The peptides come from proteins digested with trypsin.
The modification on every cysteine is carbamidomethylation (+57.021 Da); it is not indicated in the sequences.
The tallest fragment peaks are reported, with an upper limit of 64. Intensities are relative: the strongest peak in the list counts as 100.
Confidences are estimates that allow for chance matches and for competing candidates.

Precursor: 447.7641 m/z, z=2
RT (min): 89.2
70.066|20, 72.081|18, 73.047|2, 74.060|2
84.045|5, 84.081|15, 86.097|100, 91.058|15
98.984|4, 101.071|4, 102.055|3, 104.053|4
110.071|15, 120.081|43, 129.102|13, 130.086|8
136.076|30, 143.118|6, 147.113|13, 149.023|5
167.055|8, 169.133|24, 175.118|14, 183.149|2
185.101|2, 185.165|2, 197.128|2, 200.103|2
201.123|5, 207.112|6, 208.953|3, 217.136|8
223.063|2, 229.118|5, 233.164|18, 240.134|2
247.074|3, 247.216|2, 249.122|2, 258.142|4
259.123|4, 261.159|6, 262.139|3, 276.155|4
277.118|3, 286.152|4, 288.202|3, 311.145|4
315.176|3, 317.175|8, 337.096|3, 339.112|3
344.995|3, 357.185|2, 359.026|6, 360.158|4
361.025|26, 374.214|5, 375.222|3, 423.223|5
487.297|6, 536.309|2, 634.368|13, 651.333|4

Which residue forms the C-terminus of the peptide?
It is arginine (R).

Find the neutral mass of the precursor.
M = (m/z − 1.00728) × 2 = 893.514 Da.

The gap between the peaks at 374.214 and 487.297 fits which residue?
The gap equals 113.083 and corresponds to leucine or isoleucine (L/I), which has a residue mass of 113.084.

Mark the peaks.
175.118 -> y1; 374.214 -> y3; 487.297 -> y4; 634.368 -> y5; 261.159 -> b2; 286.152 -> y2-NH3; 357.185 -> y3-NH3; 233.164 -> a2; 84.045 -> Imm-Q-NH3; 86.097 -> Imm-L/I; 101.071 -> Imm-Q; 120.081 -> Imm-F

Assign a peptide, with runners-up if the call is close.
LFFIAQR
ID confidence: fairly high
Probable co-eluting peptide: LMDLFEK (2+, m/z 448.23): 147.113 -> y1; 276.155 -> y2; 360.158 -> b3; 423.223 -> y3; 536.309 -> y4; 651.333 -> y5